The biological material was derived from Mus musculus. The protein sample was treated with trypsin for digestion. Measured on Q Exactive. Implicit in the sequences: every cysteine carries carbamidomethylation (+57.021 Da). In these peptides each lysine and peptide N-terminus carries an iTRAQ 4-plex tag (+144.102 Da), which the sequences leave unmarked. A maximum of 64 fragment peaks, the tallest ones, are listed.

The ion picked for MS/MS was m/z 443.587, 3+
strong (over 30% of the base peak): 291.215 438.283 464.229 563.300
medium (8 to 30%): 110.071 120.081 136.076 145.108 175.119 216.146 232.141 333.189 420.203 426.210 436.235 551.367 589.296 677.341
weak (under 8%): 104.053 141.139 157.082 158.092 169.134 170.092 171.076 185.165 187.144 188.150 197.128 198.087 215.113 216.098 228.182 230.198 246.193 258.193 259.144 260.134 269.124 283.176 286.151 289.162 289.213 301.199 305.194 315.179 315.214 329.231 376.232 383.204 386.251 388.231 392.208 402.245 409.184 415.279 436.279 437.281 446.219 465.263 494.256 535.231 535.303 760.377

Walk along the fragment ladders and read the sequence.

Neutral mass 1327.739 Da (precursor m/z 443.587, 3+).

Beginning at water plus a proton (19.018), read the y ions from the C-terminus:
y1 291.215: +272.197 = K(+144.10)
y2 438.283: +147.068 = F
y3 551.367: +113.084 = L/I
Subtracting the last y ion from MH+: 777.38 = unidentified residues

The b series goes from the N-terminus, and its starting value is a proton (1.007):
b1 232.141: +231.134 = S with the terminal +144.10
b2 333.189: +101.048 = T
b3 464.229: +131.040 = M
b4 563.300: +99.071 = V
b5 677.341: +114.041 = N

Joining the ladders at b 677.341 and y 551.367: 101.05 = T

The peptide comes out as STMVNTLFK, calculated mass 1327.741 Da. The ladders do not distinguish L from I.

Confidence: high, 99%
Peak annotations: 291.22 = y1; 438.28 = y2; 551.37 = y3; 232.14 = b1; 333.19 = b2; 464.23 = b3; 563.30 = b4; 677.34 = b5; 315.18 = b2-H2O; 446.22 = b3-H2O; 760.38 = b6-H2O; 305.19 = a2; 436.24 = a3; 535.30 = a4; 198.09 = int. NT-H2O; 216.10 = int. NT; 104.05 = imm(M); 120.08 = imm(F); 145.11 = whole tag